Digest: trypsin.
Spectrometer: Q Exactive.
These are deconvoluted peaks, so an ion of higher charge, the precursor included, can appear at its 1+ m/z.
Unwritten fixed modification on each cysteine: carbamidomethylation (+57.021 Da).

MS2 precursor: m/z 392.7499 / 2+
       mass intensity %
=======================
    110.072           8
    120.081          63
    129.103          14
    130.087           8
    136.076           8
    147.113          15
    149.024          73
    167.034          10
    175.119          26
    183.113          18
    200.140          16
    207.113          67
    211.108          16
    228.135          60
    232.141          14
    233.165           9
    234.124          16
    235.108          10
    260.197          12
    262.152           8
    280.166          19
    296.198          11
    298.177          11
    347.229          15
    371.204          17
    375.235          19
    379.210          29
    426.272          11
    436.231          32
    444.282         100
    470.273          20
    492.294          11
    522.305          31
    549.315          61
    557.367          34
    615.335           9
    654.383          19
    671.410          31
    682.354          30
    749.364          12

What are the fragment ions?
147.113 y1, 260.197 y2, 347.229 y3, 444.282 y4, 557.367 y5, 671.410 y6, 228.135 b2, 129.103 y1-H2O, 130.087 y1-NH3, 426.272 y4-H2O, 654.383 y6-NH3, 211.108 b2-NH3, 200.140 a2, 280.166 internal IPS-H2O, 298.177 internal IPS

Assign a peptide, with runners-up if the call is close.
1) LNIPSLK | 0.99

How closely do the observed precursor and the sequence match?
-0.2 ppm, based on a calculated m/z of 392.7500.

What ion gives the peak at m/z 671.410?
The ion y6 gives the peak at m/z 671.410; it corresponds to the last 6 residues (NIPSLK), charge 1+.

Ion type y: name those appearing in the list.
y1, y2, y3, y4, y5 and y6.

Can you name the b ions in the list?
b2.